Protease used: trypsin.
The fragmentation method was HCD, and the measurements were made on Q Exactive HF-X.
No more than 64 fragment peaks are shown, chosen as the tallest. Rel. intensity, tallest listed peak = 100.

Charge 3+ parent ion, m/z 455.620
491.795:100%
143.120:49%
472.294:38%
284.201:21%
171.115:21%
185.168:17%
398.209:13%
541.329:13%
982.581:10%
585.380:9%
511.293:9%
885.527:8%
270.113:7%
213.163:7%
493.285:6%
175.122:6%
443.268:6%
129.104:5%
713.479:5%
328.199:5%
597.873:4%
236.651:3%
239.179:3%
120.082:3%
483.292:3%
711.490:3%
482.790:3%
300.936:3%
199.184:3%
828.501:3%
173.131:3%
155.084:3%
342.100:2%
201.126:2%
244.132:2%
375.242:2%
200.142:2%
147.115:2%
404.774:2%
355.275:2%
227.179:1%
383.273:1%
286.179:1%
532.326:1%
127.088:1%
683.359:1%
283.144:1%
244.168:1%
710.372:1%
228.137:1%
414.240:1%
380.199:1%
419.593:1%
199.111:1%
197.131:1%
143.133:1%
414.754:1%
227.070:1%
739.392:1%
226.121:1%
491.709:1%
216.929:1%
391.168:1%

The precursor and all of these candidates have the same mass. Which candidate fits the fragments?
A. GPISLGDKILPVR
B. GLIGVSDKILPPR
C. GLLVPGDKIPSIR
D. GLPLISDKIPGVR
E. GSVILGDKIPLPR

C
b and y ions matched to peaks: 2 for A, 5 for B, 16 for C, 3 for D and 2 for E.

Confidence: secure
Annotated peaks:
* 127.088 = int. PG-CO
* 143.120 = a(2)
* 155.084 = int. PG
* 171.115 = b(2)
* 173.131 = int. SI-CO
* 175.122 = y(1)
* 185.168 = int. LV-CO
* 197.131 = int. VP
* 199.184 = int. LL-CO
* 201.126 = int. SI
* 213.163 = int. LV
* 227.179 = int. LL
* 228.137 = y(4)-NH3²⁺
* 236.651 = y(4)²⁺
* 244.132 = int. DK
* 270.113 = int. PGD
* 284.201 = b(3)
* 355.275 = a(4)
* 375.242 = y(3)
* 383.273 = b(4)
* 398.209 = int. PGDK
* 414.240 = int. GDKI
* 414.754 = y(7)²⁺
* 443.268 = y(8)²⁺
* 472.294 = y(4)
* 482.790 = y(9)-H2O²⁺
* 483.292 = y(9)-H2O²⁺+i
* 491.795 = y(9)²⁺
* 511.293 = int. PGDKI
* 532.326 = y(10)-H2O²⁺
* 541.329 = y(10)²⁺
* 585.380 = y(5)
* 597.873 = y(11)²⁺
* 713.479 = y(6)
* 828.501 = y(7)
* 885.527 = y(8)
* 982.581 = y(9)